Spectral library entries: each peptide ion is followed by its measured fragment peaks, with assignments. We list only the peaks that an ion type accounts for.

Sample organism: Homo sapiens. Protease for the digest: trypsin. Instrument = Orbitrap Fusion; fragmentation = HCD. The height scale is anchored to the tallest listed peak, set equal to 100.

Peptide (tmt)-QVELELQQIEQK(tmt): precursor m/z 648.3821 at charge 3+
-----
101.071 (10) (immonium Q)
102.055 (9) (immonium E)
230.170 (32) (tag ion)
242.149 (15) (internal-LQ)
243.134 (6) (internal-EL)
257.124 (6) (internal-QQ)
358.228 (6) (b1)
376.275 (60) (y1)
457.297 (6) (b2)
486.323 (4) (y2-H2O)
487.307 (13) (y2-NH3)
504.334 (68) (y2)
586.339 (25) (b3)
615.366 (11) (y3-H2O)
633.377 (62) (y3)
699.425 (26) (b4)
746.461 (30) (y4)
800.470 (7) (a5)
828.467 (100) (b5)
857.497 (7) (y5-NH3)
874.520 (19) (y5)
941.551 (32) (b6)
1069.610 (22) (b7)
1197.661 (8) (b8)
-----
Confidence in the match: 99%

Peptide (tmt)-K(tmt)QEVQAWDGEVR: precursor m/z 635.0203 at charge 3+
-----
158.092 (7) (y1-NH3)
159.092 (7) (immonium W)
175.119 (40) (y1)
230.170 (23) (tag ion)
257.161 (12) (y2-NH3)
274.187 (96) (y2)
294.217 (5) (b1++)
358.247 (8) (b2++)
422.768 (62) (b3++)
460.251 (93) (y4)
472.302 (26) (b4++)
536.332 (66) (b5++)
571.851 (54) (b6++)
575.279 (13) (y5)
629.016 (16) (precursor-H2O+++)
629.347 (34) (precursor-NH3+++)
664.890 (16) (b7++)
713.889 (5) (b8-NH3++)
722.404 (100) (b8++)
750.915 (29) (b9++)
761.359 (25) (y6)
806.928 (9) (b10-NH3++)
815.437 (86) (b10++)
832.396 (29) (y7)
844.534 (9) (b3)
943.436 (7) (y8-NH3)
943.598 (7) (b4)
960.455 (27) (y8)
1059.524 (18) (y9)
1071.654 (7) (b5)
1188.569 (6) (y10)
1316.620 (7) (y11)
-----
Confidence in the match: 99%

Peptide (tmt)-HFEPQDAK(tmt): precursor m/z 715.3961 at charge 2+
-----
110.071 (37) (immonium H)
230.170 (100) (tag ion)
339.234 (17) (a1)
367.228 (54) (b1)
376.274 (42) (y1)
447.311 (59) (y2)
514.298 (26) (b2)
615.350 (8) (a3)
643.341 (66) (b3)
787.451 (90) (y5)
898.491 (10) (y6-H2O)
916.493 (16) (y6)
983.476 (51) (b6)
1063.562 (39) (y7)
-----
Confidence in the match: 98%

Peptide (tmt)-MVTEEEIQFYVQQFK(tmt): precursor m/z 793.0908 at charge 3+
-----
101.071 (6) (immonium Q)
102.055 (5) (immonium E)
120.081 (17) (immonium F)
136.076 (13) (immonium Y)
228.134 (3) (internal-VQ)
230.170 (9) (tag ion)
241.082 (2) (internal-EE-H2O)
242.150 (9) (internal-IQ)
248.139 (2) (internal-QF-CO)
259.092 (6) (internal-EE)
276.133 (4) (internal-QF)
283.143 (6) (internal-FY-CO)
311.138 (7) (internal-FY)
361.209 (3) (b1)
376.275 (31) (y1)
390.233 (2) (y4++)
410.209 (5) (internal-FYV)
439.196 (4) (internal-QFY)
460.279 (6) (b2)
523.344 (43) (y2)
561.328 (8) (b3)
634.376 (8) (y3-NH3)
651.403 (32) (y3)
690.369 (15) (b4)
761.447 (5) (y4-H2O)
762.435 (17) (y4-NH3)
779.462 (42) (y4)
819.411 (26) (b5)
878.529 (30) (y5)
920.462 (5) (a6)
930.446 (2) (b6-H2O)
948.454 (100) (b6)
1024.560 (2) (y6-NH3)
1033.541 (3) (a7)
1041.594 (14) (y6)
1061.539 (40) (b7)
1161.602 (2) (a8)
1188.663 (11) (y7)
1189.592 (33) (b8)
1316.716 (3) (y8)
1336.666 (13) (b9)
1499.727 (5) (b10)
-----
Confidence in the match: 99%